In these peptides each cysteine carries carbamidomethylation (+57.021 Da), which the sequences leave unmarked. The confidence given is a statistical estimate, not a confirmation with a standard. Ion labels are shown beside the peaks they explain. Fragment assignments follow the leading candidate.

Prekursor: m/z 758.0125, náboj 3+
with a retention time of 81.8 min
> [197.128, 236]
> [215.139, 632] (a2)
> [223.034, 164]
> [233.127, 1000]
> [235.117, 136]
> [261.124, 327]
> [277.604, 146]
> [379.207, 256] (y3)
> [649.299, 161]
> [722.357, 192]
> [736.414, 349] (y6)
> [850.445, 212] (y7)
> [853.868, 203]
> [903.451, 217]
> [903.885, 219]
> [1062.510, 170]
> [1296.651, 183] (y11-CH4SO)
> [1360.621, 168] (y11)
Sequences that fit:
1. ELPYFDM(+15.99)PHEM(+15.99)NPFLGFR	60%
Measured neutral mass: 2271.016 Da

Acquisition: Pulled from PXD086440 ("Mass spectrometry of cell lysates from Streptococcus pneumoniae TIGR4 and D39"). Species in the dataset: Streptococcus pneumoniae TIGR4 and Streptococcus pneumoniae D39. Sample conditions: strain: TIGR4; genotype: wild type; material: cell lysate; extract: size-exclusion fractions 4-5, >10 kDa, SDS-PAGE band. The enzyme used for digestion was trypsin. Mass spectrometer: Q Exactive HF.